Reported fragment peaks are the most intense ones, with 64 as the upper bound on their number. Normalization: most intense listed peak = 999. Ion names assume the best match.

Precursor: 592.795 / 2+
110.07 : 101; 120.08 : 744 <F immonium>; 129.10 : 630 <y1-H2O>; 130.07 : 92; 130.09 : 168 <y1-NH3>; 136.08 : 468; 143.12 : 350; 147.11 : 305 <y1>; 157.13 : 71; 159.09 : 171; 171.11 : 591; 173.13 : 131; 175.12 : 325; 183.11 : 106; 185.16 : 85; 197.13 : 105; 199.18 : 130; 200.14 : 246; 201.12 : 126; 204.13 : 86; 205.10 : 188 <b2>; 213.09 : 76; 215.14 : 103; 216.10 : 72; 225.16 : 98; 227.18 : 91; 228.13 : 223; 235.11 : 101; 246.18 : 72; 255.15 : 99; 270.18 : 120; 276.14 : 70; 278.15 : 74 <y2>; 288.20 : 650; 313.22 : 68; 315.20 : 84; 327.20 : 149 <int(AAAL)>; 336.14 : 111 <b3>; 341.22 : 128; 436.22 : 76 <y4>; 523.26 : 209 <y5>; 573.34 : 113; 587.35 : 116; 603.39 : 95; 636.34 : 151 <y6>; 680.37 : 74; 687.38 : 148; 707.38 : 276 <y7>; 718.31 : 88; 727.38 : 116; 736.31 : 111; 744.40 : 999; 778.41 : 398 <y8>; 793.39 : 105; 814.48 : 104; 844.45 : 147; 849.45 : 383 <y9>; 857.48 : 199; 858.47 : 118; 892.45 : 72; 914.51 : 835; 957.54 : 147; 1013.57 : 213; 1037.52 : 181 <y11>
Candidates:
#1 FGMAAALSGTMK	0.99
PTMs: none
Molecular formula: C51H85N13O15S2
Theoretical neutral mass: 1183.5730 Da
Share of listed intensity explained: 31%
Bonds covered: 10 of 11
Residues the ladder does not order: G9-T10

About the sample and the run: Cleaved with trypsin. The instrument in this experiment was Orbitrap Fusion Lumos.